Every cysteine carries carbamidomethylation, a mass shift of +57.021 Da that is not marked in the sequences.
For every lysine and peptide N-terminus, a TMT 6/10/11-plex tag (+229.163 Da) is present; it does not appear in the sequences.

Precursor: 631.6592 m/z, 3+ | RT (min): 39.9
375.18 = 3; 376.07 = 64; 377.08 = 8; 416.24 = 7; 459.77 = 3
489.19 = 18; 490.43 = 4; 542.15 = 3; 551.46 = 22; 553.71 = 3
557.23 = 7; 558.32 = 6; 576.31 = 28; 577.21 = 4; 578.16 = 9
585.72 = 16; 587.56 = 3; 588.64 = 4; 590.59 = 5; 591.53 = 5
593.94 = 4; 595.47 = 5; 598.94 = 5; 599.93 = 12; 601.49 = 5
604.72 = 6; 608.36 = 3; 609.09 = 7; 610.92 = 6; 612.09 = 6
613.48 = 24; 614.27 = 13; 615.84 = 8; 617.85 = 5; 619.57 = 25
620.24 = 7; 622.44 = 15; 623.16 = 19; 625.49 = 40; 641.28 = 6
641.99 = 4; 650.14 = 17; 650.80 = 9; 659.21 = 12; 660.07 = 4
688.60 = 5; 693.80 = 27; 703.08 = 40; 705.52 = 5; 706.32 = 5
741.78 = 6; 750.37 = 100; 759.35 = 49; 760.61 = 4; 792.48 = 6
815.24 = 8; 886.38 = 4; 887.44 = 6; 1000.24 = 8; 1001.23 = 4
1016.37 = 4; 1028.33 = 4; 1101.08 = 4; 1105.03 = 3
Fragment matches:
376.07 → y1
489.19 → y2
576.31 → y3
815.24 → b6
1000.24 → b8
551.46 → b9++
659.21 → b11++
703.08 → b12++
759.35 → b13++
585.72 → b10-H2O++
650.14 → b11-H2O++
693.80 → b12-H2O++
750.37 → b13-H2O++
623.16 → y10-NH3++ or y10-H2O++
625.49 → precursor-H2O+++
377.08 → y1 M+1
577.21 → y3 M+1
1001.23 → b8 M+1
Assignment: NDDGPSGQTSESLK (confidence 99%)
Modifications: only the fixed ones | Molecular formula: C72[13C]8H131N19[15N]2O31 | Monoisotopic mass: 1891.9529 Da | Error: +1.5 ppm | Backbone bonds with an ion: 6 of 13 | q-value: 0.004 | Organism: Mus musculus

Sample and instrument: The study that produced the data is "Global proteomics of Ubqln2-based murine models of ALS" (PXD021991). The study covers Homo sapiens and Mus musculus. Sample conditions: material: hippocampus; tmt channels: Ubqln2 knockout and wild type littermates mixed; method: TMT10-plex SPS-MS3, Orbitrap Fusion; fraction: 6. The proteins underwent trypsin digestion. Fragmentation type: CID. Fragments were measured at unit resolution, so match them within 0.5 m/z.